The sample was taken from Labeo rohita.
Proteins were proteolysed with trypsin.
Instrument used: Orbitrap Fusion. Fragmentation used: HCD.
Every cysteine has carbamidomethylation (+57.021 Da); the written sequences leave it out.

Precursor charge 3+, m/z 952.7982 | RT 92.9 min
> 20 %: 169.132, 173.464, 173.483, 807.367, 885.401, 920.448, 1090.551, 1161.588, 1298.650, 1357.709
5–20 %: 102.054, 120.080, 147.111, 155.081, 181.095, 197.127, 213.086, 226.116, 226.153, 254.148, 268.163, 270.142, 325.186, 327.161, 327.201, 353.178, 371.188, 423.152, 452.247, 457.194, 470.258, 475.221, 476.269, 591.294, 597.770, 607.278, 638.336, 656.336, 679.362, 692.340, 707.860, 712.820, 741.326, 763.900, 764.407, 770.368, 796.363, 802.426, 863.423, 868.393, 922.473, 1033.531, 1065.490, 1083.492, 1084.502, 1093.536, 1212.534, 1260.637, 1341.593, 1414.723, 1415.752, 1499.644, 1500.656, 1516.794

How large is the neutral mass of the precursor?
The m/z less the proton mass (1.00728), all multiplied by 3, is 2855.373 Da.

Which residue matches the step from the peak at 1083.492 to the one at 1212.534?
The gap amounts to 129.042; the matching residue is glutamate (E) at residue mass 129.043.

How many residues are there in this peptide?
A total of 27 residues.

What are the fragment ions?
102.054 [imm E]; 147.111 [y1]; 155.081 [int(GP)]; 169.132 [int(PV-CO)]; 181.095 [b2-H2O]; 197.127 [int(PV)]; 213.086 [int(DP)]; 254.148 [int(GPV)]; 268.163 [int(PVA)]; 270.142 [b3]; 325.186 [int(GPVA)]; 353.178 [b4-H2O]; 371.188 [b4]; 452.247 [b5-H2O]; 470.258 [b5]; 476.269 [y4]; 591.294 [y5]; 638.336 [b6-H2O]; 656.336 [b6]; 679.362 [y13(2+)]; 692.340 [y6]; 707.860 [y14(2+)]; 770.368 [b7]; 807.367 [y7]; 868.393 [b8-NH3]; 885.401 [b8]; 920.448 [y8]; 1033.531 [y9]; 1065.490 [b10-H2O]; 1083.492 [b10]; 1084.502 [b10 M+1]; 1090.551 [y10]; 1161.588 [y11]; 1212.534 [b11]; 1260.637 [y12]; 1341.593 [b12]; 1357.709 [y13]; 1414.723 [y14]; 1499.644 [b14]; 1500.656 [b14 M+1]

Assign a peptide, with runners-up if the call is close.
TPATVWNDPTEETGPVAGILDTDSLEK
P(correct): 0.99
Competing matches: -